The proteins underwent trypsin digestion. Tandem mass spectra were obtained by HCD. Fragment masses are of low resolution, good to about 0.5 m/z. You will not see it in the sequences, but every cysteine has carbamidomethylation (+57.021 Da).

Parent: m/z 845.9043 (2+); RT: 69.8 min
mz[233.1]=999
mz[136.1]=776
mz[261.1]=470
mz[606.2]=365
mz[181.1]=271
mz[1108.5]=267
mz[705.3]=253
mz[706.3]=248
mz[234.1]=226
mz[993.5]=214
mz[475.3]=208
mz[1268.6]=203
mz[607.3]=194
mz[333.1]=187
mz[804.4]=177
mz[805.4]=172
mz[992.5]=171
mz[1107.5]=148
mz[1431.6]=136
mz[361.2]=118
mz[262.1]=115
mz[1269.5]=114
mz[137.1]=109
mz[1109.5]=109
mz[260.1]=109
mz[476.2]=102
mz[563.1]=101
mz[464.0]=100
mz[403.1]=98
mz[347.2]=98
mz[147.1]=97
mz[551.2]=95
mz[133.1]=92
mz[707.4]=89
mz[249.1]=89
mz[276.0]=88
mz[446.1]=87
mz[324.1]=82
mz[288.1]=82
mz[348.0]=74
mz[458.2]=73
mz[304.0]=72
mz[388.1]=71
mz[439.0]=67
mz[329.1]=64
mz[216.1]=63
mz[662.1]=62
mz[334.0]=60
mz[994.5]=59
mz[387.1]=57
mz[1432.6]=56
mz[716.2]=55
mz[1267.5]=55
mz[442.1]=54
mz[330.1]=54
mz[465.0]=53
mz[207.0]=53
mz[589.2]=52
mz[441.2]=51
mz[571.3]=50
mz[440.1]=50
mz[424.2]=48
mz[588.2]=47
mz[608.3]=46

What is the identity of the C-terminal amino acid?
Lysine, i.e. K.

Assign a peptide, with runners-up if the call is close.
FLYCDGMVVMNTLK
Confidence: almost certain

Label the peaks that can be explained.
147.1 = y1 | 260.1 = y2 | 361.2 = y3 | 475.3 = y4 | 606.2 = y5 | 705.3 = y6 | 804.4 = y7 | 992.5 = y9 | 1107.5 = y10 | 1267.5 = y11 | 261.1 = b2 | 424.2 = b3 | 1431.6 = b12 | 458.2 = y4-17 | 589.2 = y5-17 | 233.1 = a2 | 136.1 = imm Y | 607.3 = y5 isotope | 1432.6 = b12 isotope

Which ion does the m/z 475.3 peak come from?
The identity of the m/z 475.3 peak is y4: the last 4 residues (NTLK), charge 1+.

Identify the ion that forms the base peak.
The ion observed at m/z 233.1 is a2. It represents the first 2 residues (FL), charge 1+, minus CO.